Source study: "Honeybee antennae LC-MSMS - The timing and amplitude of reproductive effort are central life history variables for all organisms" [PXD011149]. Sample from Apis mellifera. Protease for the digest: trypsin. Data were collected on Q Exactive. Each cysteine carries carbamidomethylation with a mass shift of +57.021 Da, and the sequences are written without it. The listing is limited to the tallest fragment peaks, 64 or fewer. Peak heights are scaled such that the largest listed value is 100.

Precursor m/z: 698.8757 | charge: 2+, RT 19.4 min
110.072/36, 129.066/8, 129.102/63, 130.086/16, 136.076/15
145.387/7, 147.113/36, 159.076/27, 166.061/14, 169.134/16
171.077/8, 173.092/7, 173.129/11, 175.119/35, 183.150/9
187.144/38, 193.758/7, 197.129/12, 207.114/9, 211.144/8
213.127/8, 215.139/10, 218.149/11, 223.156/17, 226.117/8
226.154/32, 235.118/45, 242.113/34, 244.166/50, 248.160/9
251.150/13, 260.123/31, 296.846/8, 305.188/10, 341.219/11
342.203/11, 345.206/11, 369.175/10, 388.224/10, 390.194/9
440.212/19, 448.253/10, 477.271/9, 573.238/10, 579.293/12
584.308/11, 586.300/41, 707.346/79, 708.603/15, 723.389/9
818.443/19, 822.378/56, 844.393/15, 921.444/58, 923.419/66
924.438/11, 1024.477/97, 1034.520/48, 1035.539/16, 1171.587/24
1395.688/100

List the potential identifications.
KPHITDVEATSAK
Certainty: high

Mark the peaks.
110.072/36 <immonium H>, 129.066/8 <?>, 129.102/63 <y1-H2O+>, 130.086/16 <y1-NH3+>, 136.076/15 <?>
145.387/7 <?>, 147.113/36 <y1+>, 159.076/27 <?>, 166.061/14 <?>, 169.134/16 <?>
171.077/8 <?>, 173.092/7 <?>, 173.129/11 <?>, 175.119/35 <?>, 183.150/9 <?>
187.144/38 <?>, 193.758/7 <?>, 197.129/12 <?>, 207.114/9 <?>, 211.144/8 <?>
213.127/8 <?>, 215.139/10 <?>, 218.149/11 <y2+>, 223.156/17 <?>, 226.117/8 <?>
226.154/32 <b2+>, 235.118/45 <?>, 242.113/34 <int(ATS-H2O)>, 244.166/50 <?>, 248.160/9 <?>
251.150/13 <?>, 260.123/31 <int(ATS)>, 296.846/8 <?>, 305.188/10 <?>, 341.219/11 <?>
342.203/11 <?>, 345.206/11 <b3-H2O+>, 369.175/10 <?>, 388.224/10 <y4-H2O+>, 390.194/9 <?>
440.212/19 <?>, 448.253/10 <?>, 477.271/9 <y5+>, 573.238/10 <?>, 579.293/12 <?>
584.308/11 <?>, 586.300/41 <y11++>, 707.346/79 <?>, 708.603/15 <?>, 723.389/9 <?>
818.443/19 <?>, 822.378/56 <?>, 844.393/15 <?>, 921.444/58 <y9+>, 923.419/66 <?>
924.438/11 <?>, 1024.477/97 <?>, 1034.520/48 <y10+>, 1035.539/16 <?>, 1171.587/24 <y11+>
1395.688/100 <?>

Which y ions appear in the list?
y1, y2, y5, y9, y10 and y11.

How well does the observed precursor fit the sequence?
The theoretical m/z is 698.8752, which gives an error of +0.8 ppm.

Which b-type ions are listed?
b2.